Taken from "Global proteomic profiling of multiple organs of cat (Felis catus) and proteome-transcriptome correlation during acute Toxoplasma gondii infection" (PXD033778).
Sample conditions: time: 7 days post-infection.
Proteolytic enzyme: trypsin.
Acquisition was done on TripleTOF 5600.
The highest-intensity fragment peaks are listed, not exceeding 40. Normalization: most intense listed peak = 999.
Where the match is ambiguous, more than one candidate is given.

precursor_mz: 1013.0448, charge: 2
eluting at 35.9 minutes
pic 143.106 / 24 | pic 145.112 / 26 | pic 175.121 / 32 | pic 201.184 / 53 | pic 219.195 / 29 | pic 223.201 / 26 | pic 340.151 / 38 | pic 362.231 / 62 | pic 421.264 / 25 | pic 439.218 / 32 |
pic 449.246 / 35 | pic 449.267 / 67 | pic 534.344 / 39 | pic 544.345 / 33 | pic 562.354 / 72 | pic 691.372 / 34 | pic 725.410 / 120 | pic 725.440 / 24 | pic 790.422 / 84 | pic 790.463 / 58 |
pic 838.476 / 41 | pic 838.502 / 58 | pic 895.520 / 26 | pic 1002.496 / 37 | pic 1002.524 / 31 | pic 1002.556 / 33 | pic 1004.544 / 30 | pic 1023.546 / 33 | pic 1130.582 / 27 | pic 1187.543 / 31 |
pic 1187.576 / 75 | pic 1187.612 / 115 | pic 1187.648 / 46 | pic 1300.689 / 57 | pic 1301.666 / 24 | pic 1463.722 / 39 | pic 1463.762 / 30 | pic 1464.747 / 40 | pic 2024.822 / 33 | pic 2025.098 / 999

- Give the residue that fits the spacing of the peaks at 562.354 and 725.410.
  Spacing 163.056 -> tyrosine (Y), residue mass 163.063.

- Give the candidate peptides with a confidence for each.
  (+304.21)-GSIYIGGAPDVSTLTGGR
Confidence: 0.99
Alternatives: none in contention

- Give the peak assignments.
  precursor (2025.098); b4 (725.410); y13 (1187.612); b3 (562.354); b2 (449.267); b1 (362.231); b5 (838.502); y14 (1300.689); y7 (691.372); b3-H2O (544.345); y1 (175.121); y10 (1002.524); precursor-NH3(2+) (1004.544); y15 (1463.762); y12 (1130.582); b6 (895.520); a2 (421.264)

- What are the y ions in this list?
  y1, y7, y10, y12, y13, y14 and y15.